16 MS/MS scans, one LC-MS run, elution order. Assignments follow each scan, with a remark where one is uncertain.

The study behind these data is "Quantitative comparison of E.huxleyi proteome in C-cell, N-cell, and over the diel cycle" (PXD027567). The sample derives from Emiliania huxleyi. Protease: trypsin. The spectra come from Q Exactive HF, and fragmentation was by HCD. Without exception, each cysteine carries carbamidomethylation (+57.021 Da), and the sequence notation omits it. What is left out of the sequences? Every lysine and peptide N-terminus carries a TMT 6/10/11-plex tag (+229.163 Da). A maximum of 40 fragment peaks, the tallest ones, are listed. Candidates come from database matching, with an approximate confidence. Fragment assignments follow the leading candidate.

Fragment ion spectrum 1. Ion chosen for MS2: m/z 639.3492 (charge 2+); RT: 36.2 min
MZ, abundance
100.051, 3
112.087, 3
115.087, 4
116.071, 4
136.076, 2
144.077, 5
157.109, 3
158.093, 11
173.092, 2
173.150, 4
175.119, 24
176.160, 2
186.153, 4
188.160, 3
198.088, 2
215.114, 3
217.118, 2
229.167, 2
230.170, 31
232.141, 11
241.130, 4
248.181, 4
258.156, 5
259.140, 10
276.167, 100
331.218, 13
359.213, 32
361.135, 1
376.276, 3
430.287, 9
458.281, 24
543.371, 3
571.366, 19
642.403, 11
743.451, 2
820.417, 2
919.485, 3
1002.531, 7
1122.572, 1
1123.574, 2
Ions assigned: 175.119 [y1] | 276.167 [y2] | 820.417 [y8] | 919.485 [y9] | 359.213 [b1] | 458.281 [b2] | 571.366 [b3] | 642.403 [b4] | 743.451 [b5] | 1002.531 [b8] | 157.109 [y1-H2O] | 158.093 [y1-NH3] | 258.156 [y2-H2O] | 259.140 [y2-NH3] | 331.218 [a1] | 430.287 [a2] | 543.371 [a3] | 173.092 [internal AT] | 361.135 [internal TSGD] | 112.087 [imm. R-NH3] | 230.170 [cleaved tag]
Putative peptide: EVLATSGDTR
Estimated confidence: high, 99%
Measured neutral mass: 1276.684 Da

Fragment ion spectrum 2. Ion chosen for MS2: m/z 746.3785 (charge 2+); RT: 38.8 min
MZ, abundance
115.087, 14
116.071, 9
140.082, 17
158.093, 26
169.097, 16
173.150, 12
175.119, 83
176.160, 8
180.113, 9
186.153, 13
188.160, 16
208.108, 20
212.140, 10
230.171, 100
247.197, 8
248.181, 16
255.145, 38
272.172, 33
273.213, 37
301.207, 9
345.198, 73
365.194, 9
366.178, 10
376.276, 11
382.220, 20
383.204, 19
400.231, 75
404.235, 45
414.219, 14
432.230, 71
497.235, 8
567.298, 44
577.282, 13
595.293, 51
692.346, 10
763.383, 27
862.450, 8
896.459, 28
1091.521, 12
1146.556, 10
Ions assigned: 175.119 [y1] | 272.172 [y2] | 400.231 [y3] | 896.459 [y8] | 1146.556 [y10] | 345.198 [b1] | 432.230 [b2] | 595.293 [b3] | 692.346 [b4] | 763.383 [b5] | 862.450 [b6] | 1091.521 [b8] | 158.093 [y1-NH3] | 255.145 [y2-NH3] | 382.220 [y3-H2O] | 383.204 [y3-NH3] | 414.219 [b2-H2O] | 577.282 [b3-H2O] | 404.235 [a2] | 567.298 [a3] | 169.097 [internal PA] | 497.235 [internal PAVND] | 230.171 [cleaved tag]
Putative peptide: DSYPAVNDQPR selected as M+1
Estimated confidence: high, 99%
Measured neutral mass: 1490.742 Da (M+1 peak)

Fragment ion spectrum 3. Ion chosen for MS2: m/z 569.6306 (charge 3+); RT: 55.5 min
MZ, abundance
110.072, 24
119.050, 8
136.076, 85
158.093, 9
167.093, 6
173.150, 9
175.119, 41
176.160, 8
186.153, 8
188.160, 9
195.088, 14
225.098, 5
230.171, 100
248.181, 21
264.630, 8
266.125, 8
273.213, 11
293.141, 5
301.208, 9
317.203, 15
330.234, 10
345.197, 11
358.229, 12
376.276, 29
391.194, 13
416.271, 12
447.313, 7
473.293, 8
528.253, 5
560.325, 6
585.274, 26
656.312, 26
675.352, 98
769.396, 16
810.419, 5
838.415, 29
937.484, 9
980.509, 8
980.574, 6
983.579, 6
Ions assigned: 175.119 [y1] | 391.194 [y3] | 528.253 [y4] | 264.630 [y4(2+)] | 585.274 [y5] | 293.141 [y5(2+)] | 656.312 [y6] | 769.396 [y7] | 317.203 [b1] | 416.271 [b2] | 473.293 [b3] | 560.325 [b4] | 675.352 [b5] | 838.415 [b6] | 937.484 [b7] | 158.093 [y1-NH3] | 810.419 [a6] | 167.093 [internal GH-CO] | 195.088 [internal GH] | 225.098 [internal HS] | 266.125 [internal AGH] | 110.072 [imm. H] | 136.076 [imm. Y] | 230.171 [cleaved tag]
Putative peptide: SVGSDYVLAGHSER selected as M+1
Estimated confidence: high, 99%
Measured neutral mass: 1705.870 Da (M+1 peak)

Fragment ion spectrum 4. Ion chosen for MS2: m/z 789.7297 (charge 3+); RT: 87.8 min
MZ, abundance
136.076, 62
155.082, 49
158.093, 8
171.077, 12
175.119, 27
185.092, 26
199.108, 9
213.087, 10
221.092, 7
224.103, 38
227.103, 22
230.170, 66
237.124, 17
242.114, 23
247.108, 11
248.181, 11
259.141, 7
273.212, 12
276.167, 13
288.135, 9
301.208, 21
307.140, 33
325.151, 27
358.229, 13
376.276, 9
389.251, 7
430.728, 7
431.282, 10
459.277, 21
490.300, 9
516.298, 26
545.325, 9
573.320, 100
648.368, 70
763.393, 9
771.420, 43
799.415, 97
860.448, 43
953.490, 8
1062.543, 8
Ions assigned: 175.119 [y1] | 276.167 [y2] | 389.251 [y3] | 490.300 [y4] | 648.368 [y6] | 763.393 [y7] | 860.448 [y8] | 430.728 [y8(2+)] | 1062.543 [y10] | 301.208 [b1] | 358.229 [b2] | 459.277 [b3] | 516.298 [b4] | 573.320 [b5] | 799.415 [b7] | 953.490 [b9] | 158.093 [y1-NH3] | 259.141 [y2-NH3] | 273.212 [a1] | 431.282 [a3] | 545.325 [a5] | 771.420 [a7] | 155.082 [internal GP] | 185.092 [internal PD-CO] | 199.108 [internal TP] | 213.087 [internal PD] | 224.103 [internal PGS-H2O] | 227.103 [internal PE] | 242.114 [internal PGS] | 136.076 [imm. Y] | 230.170 [cleaved tag]
Putative peptide: AGTGGPEPGSTYTTPDGTTITR selected as M+1
Estimated confidence: high, 99%
Measured neutral mass: 2366.167 Da (M+1 peak)

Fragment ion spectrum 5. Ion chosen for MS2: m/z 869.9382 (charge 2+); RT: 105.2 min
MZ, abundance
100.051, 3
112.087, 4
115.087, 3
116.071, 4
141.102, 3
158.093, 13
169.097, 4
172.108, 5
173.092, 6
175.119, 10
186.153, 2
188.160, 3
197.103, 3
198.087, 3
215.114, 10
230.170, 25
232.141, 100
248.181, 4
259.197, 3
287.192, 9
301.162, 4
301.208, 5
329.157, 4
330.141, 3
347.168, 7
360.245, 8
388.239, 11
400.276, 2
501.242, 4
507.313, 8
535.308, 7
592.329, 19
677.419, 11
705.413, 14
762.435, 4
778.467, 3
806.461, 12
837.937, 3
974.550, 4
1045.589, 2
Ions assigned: 175.119 [y1] | 232.141 [y2] | 347.168 [y3] | 287.192 [b1] | 388.239 [b2] | 535.308 [b3] | 592.329 [b4] | 705.413 [b5] | 806.461 [b6] | 974.550 [b8] | 1045.589 [b9] | 158.093 [y1-NH3] | 215.114 [y2-NH3] | 329.157 [y3-H2O] | 330.141 [y3-NH3] | 501.242 [y5-CH4SO] | 259.197 [a1] | 360.245 [a2] | 507.313 [a3] | 677.419 [a5] | 778.467 [a6] | 837.937 [p-CH4SO(2+)] | 141.102 [internal PA-CO] | 169.097 [internal PA] | 112.087 [imm. R-NH3] | 230.170 [cleaved tag]
Putative peptide: GTFGLTPAAEM[Oxidation]AN[Deamidated]GR
Estimated confidence: fairly high, 90%
Measured neutral mass: 1737.862 Da

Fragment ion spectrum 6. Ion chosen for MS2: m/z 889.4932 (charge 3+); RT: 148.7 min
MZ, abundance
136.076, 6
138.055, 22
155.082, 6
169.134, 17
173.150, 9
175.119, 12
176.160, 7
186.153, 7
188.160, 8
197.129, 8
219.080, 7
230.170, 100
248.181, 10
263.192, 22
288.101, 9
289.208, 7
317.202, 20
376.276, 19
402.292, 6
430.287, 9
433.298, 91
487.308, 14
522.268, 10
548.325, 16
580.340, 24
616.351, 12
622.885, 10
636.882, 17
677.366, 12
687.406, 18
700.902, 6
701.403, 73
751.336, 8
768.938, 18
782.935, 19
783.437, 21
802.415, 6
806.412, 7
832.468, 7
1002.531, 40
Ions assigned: 376.276 [y1] | 433.298 [y2] | 548.325 [y3] | 677.366 [y4] | 806.412 [y5] | 1002.531 [y7] | 317.202 [b1] | 430.287 [b2] | 487.308 [b3] | 616.351 [b4] | 802.415 [b6] | 580.340 [b7(2+)] | 636.882 [b8(2+)] | 701.403 [b9(2+)] | 782.935 [b10(2+)] | 832.468 [b11(2+)] | 289.208 [a1] | 402.292 [a2] | 169.134 [internal VP-CO] | 197.129 [internal VP] | 136.076 [imm. Y] | 230.170 [cleaved tag] | 783.437 [b10(2+) 13C]
Putative peptide: SLGEGEKIEYVPVEEDGK selected as M+1
Estimated confidence: high, 99%
Measured neutral mass: 2665.458 Da (M+1 peak)

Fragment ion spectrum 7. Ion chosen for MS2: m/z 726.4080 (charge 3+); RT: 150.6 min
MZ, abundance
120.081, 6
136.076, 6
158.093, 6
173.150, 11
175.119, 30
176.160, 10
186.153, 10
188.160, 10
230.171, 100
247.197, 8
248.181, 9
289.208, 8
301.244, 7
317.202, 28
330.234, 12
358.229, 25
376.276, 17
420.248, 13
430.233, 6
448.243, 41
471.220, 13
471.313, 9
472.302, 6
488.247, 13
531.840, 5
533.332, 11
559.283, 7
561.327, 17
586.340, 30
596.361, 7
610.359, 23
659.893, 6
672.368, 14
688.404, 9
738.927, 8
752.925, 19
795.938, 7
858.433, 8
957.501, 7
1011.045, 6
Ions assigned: 175.119 [y1] | 488.247 [y4] | 559.283 [y5] | 672.368 [y6] | 858.433 [y8] | 957.501 [y9] | 795.938 [y12(2+)] | 358.229 [b1] | 471.313 [b2] | 586.340 [b3] | 472.302 [b4(2+)] | 610.359 [b6(2+)] | 659.893 [b7(2+)] | 688.404 [b8(2+)] | 752.925 [b9(2+)] | 158.093 [y1-NH3] | 471.220 [y4-NH3] | 330.234 [a1] | 120.081 [imm. F] | 230.171 [cleaved tag]
Putative peptide: QLDKFEVGELAPSER selected as M+1
Estimated confidence: high, 99%
Measured neutral mass: 2176.202 Da (M+1 peak)

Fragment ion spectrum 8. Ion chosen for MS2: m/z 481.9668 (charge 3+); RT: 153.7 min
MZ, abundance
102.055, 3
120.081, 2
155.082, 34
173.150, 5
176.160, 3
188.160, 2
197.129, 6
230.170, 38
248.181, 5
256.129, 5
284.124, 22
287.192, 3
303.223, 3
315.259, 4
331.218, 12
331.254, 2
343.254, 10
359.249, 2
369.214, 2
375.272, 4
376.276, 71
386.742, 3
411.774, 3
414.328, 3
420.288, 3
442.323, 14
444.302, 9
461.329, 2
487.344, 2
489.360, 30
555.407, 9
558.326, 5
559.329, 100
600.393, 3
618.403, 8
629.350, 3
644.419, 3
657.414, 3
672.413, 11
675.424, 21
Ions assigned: 376.276 [y1] | 489.360 [y2] | 618.403 [y3] | 675.424 [y4] | 386.742 [y5(2+)] | 331.218 [b1] | 444.302 [b2] | 559.329 [b3] | 672.413 [b4] | 359.249 [y1-NH3] | 600.393 [y3-H2O] | 657.414 [y4-H2O] | 303.223 [a1] | 644.419 [a4] | 155.082 [internal PG] | 284.124 [internal PGE] | 102.055 [imm. E] | 230.170 [cleaved tag]
Putative peptide: TLDIPGEIK
Estimated confidence: high, 99%
Measured neutral mass: 1442.879 Da

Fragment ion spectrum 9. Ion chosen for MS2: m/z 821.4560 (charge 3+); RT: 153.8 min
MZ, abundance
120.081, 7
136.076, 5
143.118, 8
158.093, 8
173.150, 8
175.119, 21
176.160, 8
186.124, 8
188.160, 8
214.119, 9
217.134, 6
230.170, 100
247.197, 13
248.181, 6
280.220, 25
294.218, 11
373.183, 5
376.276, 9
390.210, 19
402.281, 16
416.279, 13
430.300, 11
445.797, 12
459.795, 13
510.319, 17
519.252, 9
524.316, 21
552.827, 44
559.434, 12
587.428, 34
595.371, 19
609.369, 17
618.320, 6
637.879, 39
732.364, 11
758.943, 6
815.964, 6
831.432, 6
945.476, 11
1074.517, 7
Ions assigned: 175.119 [y1] | 390.210 [y3] | 519.252 [y4] | 618.320 [y5] | 732.364 [y6] | 831.432 [y7] | 945.476 [y8] | 1074.517 [y9] | 587.428 [b1] | 294.218 [b1(2+)] | 416.279 [b3(2+)] | 459.795 [b4(2+)] | 524.316 [b5(2+)] | 552.827 [b6(2+)] | 609.369 [b7(2+)] | 637.879 [b8(2+)] | 758.943 [b10(2+)] | 815.964 [b11(2+)] | 158.093 [y1-NH3] | 373.183 [y3-NH3] | 559.434 [a1] | 186.124 [internal NV-CO] | 214.119 [internal NV] | 120.081 [imm. F] | 230.170 [cleaved tag]
Putative peptide: KPFSEGLGLENVNVETNR selected as M+1
Estimated confidence: high, 99%
Measured neutral mass: 2461.346 Da (M+1 peak)

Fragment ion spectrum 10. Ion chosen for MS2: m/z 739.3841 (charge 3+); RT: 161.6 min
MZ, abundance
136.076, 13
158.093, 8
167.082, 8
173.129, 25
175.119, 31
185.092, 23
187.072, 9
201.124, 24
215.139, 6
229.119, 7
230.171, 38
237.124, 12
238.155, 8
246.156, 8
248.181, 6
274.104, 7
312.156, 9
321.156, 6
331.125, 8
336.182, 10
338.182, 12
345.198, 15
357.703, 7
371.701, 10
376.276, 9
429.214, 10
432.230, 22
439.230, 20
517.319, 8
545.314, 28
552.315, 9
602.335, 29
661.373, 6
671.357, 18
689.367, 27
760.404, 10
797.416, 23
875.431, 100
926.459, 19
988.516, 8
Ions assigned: 175.119 [y1] | 338.182 [y2] | 439.230 [y3] | 552.315 [y4] | 797.416 [y7] | 926.459 [y8] | 345.198 [b1] | 432.230 [b2] | 545.314 [b3] | 602.335 [b4] | 689.367 [b5] | 760.404 [b6] | 875.431 [b7] | 988.516 [b8] | 158.093 [y1-NH3] | 321.156 [y2-NH3] | 671.357 [b5-H2O] | 517.319 [a3] | 661.373 [a5] | 173.129 [internal SL-CO] | 187.072 [internal AD] | 201.124 [internal SL] | 215.139 [internal LT] | 229.119 [internal DL] | 274.104 [internal SAD] | 331.125 [internal GSAD] | 136.076 [imm. Y] | 230.171 [cleaved tag]
Putative peptide: DSLGSADLTTVEGSTITYR selected as M+1
Estimated confidence: high, 99%
Measured neutral mass: 2215.130 Da (M+1 peak)

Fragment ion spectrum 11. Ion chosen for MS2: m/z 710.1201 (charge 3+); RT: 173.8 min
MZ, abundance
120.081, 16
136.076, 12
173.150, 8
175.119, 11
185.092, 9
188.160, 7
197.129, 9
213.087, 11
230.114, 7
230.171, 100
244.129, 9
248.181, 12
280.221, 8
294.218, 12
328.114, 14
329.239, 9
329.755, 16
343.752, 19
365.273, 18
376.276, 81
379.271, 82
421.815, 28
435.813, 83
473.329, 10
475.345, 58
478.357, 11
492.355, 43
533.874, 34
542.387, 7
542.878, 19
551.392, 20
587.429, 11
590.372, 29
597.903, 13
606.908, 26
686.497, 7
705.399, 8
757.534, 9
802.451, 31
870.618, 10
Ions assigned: 376.276 [y1] | 475.345 [y2] | 590.372 [y3] | 705.399 [y4] | 802.451 [y5] | 587.429 [b1] | 294.218 [b1(2+)] | 686.497 [b2] | 343.752 [b2(2+)] | 757.534 [b3] | 379.271 [b3(2+)] | 870.618 [b4] | 435.813 [b4(2+)] | 492.355 [b5(2+)] | 542.878 [b6(2+)] | 606.908 [b7(2+)] | 533.874 [b6-H2O(2+)] | 597.903 [b7-H2O(2+)] | 185.092 [internal PD-CO] | 213.087 [internal PD] | 230.114 [internal TQ] | 328.114 [internal PDD] | 230.171 [cleaved tag]
Putative peptide: KVALLTQIPDDVK selected as M+1
Estimated confidence: high, 99%
Measured neutral mass: 2127.338 Da (M+1 peak)

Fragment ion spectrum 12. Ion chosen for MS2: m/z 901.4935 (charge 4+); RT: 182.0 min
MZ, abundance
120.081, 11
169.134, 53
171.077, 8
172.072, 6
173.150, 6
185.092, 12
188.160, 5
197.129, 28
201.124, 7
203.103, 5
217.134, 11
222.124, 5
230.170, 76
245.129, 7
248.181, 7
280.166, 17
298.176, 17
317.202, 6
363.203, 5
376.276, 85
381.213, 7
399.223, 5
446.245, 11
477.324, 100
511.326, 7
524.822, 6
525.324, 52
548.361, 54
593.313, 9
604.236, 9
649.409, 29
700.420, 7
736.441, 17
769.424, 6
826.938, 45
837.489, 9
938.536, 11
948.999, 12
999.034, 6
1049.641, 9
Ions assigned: 376.276 [y1] | 477.324 [y2] | 548.361 [y3] | 649.409 [y4] | 736.441 [y5] | 837.489 [y6] | 938.536 [y7] | 317.202 [b1] | 446.245 [b2] | 593.313 [b3] | 1049.641 [b5] | 525.324 [b5(2+)] | 769.424 [b9(2+)] | 826.938 [b10(2+)] | 948.999 [b12(2+)] | 169.134 [internal PV-CO] | 172.072 [internal GN] | 185.092 [internal TT-H2O] | 197.129 [internal PV] | 201.124 [internal LS] | 203.103 [internal TT] | 217.134 [internal PF-CO] | 245.129 [internal PF] | 280.166 [internal TPV-H2O] | 298.176 [internal TPV] | 399.223 [internal LSTP] | 604.236 [internal PYNND] | 120.081 [imm. F] | 230.170 [cleaved tag]
Putative peptide: SEFVKPYNNDPFVGNLSTPVTTSTATK selected as M+1
Estimated confidence: high, 98%
Measured neutral mass: 3601.945 Da (M+1 peak)

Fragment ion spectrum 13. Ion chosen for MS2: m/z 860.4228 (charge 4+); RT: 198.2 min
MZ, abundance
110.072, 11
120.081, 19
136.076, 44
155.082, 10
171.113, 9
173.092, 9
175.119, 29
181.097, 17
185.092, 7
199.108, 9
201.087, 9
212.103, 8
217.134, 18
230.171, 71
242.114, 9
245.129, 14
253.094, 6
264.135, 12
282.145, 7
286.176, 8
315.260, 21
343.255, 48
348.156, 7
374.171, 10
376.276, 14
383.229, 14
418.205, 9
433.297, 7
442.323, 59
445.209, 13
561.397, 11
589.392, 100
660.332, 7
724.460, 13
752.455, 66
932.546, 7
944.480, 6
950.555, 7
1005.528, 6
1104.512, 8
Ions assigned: 175.119 [y1] | 418.205 [y3] | 660.332 [y5] | 944.480 [y9] | 1104.512 [y10] | 343.255 [b1] | 442.323 [b2] | 589.392 [b3] | 752.455 [b4] | 950.555 [b6] | 932.546 [b6-H2O] | 315.260 [a1] | 561.397 [a3] | 724.460 [a4] | 155.082 [internal TA-H2O] | 171.113 [internal AV] | 173.092 [internal TA] | 181.097 [internal PT-H2O] | 199.108 [internal PT] | 201.087 [internal AE] | 217.134 [internal PF-CO] | 245.129 [internal PF] | 253.094 [internal HD] | 348.156 [internal FEA] | 374.171 [internal EPF] | 445.209 [internal PFEA] | 110.072 [imm. H] | 120.081 [imm. F] | 136.076 [imm. Y] | 230.171 [cleaved tag]
Putative peptide: IVFYPTTGTAEEPFEAVHDCGAGVIEQDR selected as M+1
Estimated confidence: fairly high, 90%
Measured neutral mass: 3437.662 Da (M+1 peak)

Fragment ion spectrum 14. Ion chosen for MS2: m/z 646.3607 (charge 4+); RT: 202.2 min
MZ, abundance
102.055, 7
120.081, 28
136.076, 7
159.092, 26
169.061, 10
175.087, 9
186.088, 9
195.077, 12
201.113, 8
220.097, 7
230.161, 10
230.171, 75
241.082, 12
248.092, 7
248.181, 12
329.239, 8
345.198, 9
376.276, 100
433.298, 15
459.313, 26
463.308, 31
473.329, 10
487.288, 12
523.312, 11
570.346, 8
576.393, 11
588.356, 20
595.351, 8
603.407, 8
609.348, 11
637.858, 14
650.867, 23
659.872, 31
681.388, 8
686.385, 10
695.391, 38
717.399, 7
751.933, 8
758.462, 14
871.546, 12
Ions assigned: 376.276 [y1] | 523.312 [y2] | 487.288 [b6(2+)] | 609.348 [b8(2+)] | 659.872 [b9(2+)] | 695.391 [b10(2+)] | 751.933 [b11(2+)] | 459.313 [y2-CH4SO] | 588.356 [y3-CH4SO] | 717.399 [y4-CH4SO] | 650.867 [b9-H2O(2+)] | 686.385 [b10-H2O(2+)] | 186.088 [internal GQ] | 102.055 [imm. E] | 120.081 [imm. F] | 230.171 [cleaved tag]
Putative peptide: TERPIFPFTAIIGQEEM[Oxidation]K selected as M+1
Estimated confidence: fairly high, 90%
Measured neutral mass: 2581.414 Da (M+1 peak)

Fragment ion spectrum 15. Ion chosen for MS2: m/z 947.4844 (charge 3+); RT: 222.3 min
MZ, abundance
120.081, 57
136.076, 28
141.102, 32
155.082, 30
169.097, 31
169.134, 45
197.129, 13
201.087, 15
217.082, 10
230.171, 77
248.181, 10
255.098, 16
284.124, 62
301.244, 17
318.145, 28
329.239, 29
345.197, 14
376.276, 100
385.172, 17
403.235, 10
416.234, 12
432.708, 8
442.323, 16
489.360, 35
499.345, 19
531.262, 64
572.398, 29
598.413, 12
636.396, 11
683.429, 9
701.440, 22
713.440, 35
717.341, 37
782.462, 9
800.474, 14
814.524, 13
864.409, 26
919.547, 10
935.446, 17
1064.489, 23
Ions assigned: 376.276 [y1] | 489.360 [y2] | 636.396 [y3] | 345.197 [b1] | 416.234 [b2] | 531.262 [b3] | 717.341 [b4] | 864.409 [b5] | 935.446 [b6] | 1064.489 [b7] | 572.398 [y3-CH4SO] | 701.440 [y4-CH4SO] | 814.524 [y5-CH4SO] | 284.124 [internal PAD] | 318.145 [internal PGY] | 385.172 [internal PADT] | 120.081 [imm. F] | 136.076 [imm. Y] | 230.171 [cleaved tag]
Putative peptide: DADWFAEPVPADTPGYLEM[Oxidation]IK selected as M+1
Estimated confidence: high, 98%
Measured neutral mass: 2839.431 Da (M+1 peak)

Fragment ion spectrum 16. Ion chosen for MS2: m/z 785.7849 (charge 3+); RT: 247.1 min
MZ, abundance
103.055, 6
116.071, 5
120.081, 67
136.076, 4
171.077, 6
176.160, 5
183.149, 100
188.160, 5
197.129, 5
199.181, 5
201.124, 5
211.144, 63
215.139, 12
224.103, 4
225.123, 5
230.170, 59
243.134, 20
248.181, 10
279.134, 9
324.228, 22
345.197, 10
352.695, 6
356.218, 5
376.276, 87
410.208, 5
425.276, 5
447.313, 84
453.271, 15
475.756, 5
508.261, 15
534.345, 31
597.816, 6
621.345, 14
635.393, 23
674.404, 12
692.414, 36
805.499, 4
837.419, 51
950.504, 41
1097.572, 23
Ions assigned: 376.276 [y1] | 447.313 [y2] | 534.345 [y3] | 635.393 [y4] | 692.414 [y5] | 805.499 [y6] | 345.197 [b1] | 508.261 [b2] | 621.345 [b3] | 837.419 [b5] | 950.504 [b6] | 1097.572 [b7] | 674.404 [y5-H2O] | 183.149 [internal PI-CO] | 197.129 [internal LT-H2O] | 211.144 [internal PI] | 215.139 [internal LT] | 225.123 [internal IE-H2O] | 243.134 [internal IE] | 324.228 [internal PII] | 356.218 [internal IIE] | 453.271 [internal PIIE] | 120.081 [imm. F] | 136.076 [imm. Y] | 230.170 [cleaved tag]
Putative peptide: DYLTDLFPIIELGTSAK selected as M+1
Estimated confidence: medium, 70%
Other candidates: DYLTDLFPILELGTSAK selected as M+1 (very low, 25%)
These differ only by I and L, which have the same mass.
Measured neutral mass: 2354.333 Da (M+1 peak)